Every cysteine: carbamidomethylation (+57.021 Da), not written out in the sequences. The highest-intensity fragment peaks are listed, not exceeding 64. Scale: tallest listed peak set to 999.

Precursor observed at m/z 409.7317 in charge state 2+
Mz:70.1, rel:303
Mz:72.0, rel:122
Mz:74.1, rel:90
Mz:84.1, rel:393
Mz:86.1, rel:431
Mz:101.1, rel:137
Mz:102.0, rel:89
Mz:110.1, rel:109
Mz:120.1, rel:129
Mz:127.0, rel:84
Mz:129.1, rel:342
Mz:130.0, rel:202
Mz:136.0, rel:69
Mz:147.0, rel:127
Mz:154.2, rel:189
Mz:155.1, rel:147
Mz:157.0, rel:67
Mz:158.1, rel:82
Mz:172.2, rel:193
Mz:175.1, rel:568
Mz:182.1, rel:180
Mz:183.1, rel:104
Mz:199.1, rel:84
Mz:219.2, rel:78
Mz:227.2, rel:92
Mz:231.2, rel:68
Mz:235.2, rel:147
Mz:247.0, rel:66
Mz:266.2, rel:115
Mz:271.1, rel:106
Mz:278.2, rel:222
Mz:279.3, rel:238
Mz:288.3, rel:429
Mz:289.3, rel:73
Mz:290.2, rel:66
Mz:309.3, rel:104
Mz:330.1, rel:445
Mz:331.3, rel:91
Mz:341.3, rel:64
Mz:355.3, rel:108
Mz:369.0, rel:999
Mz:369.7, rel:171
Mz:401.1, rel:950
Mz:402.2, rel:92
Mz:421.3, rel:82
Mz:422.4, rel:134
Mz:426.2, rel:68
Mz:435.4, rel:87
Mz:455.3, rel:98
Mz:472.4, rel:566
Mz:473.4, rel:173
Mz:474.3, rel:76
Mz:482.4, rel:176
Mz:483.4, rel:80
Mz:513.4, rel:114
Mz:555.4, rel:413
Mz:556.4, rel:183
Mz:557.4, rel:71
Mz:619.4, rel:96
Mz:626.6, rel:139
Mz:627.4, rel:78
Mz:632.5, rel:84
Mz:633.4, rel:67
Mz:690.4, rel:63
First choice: QAM[Oxidation]ALLR (confidence 99%)
PTMs: oxidation on M3
Molecular formula: C34H63N11O10S
Calculated monoisotopic mass: 817.4480 Da
Bond coverage: 5 of 6
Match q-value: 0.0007
Order taken from the database: A4-L5
Peak annotations:
86.1	L/I immonium
101.1	a1
157.0	y1-H2O
158.1	y1-NH3
172.2	a2
175.1	y1
182.1	b2-H2O
271.1	y2-NH3
288.3	y2
330.1	b3-NH3
401.1	p-H2O++
455.3	y4-NH3
472.4	y4
473.4	y4 M+1
619.4	y5
690.4	y6

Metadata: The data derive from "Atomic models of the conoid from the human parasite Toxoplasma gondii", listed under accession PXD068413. Biological source: Toxoplasma gondii. Enzyme: trypsin. Instrument: Orbitrap Eclipse. MS2 resolution: low (0.5 m/z tolerance).